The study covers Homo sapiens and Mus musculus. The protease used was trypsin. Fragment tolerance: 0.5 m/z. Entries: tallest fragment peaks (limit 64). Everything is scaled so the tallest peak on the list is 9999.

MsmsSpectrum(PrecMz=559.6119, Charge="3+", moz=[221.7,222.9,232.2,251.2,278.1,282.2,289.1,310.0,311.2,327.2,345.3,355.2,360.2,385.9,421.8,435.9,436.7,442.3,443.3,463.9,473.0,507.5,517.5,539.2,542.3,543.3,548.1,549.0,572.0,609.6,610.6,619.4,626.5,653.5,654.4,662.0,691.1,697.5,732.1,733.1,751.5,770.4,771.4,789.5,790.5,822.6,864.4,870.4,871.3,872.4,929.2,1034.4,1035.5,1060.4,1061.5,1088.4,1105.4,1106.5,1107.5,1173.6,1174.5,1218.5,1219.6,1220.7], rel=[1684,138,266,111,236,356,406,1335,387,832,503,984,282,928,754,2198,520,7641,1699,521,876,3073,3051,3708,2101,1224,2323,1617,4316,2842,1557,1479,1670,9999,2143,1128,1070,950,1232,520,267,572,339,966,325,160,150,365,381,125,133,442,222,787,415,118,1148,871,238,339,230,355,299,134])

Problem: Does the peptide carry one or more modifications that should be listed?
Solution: Yes, the peptide carries cyclisation to pyroglutamate on the N-terminus and carbamidomethylation on C2.

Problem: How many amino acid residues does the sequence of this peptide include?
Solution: 15 residues.

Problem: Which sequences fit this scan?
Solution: [Gln->pyro-Glu]-QC[Carbamidomethyl]PQRPRAGAWPGGR, confident, 98%

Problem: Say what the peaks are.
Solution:
ion	m/z
y5	572.0
b9 2+	517.5
y9 3+	310.0
b6-H2O	732.1
b10	1105.4
y4 or y8 2+	385.9
b10 isotope	1106.5
b5 2+	327.2
b6-H2O isotope	733.1
b9	1034.4
y3	289.1
y2	232.2
b9 isotope	1035.5

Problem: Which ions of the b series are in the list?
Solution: b5, b9 and b10.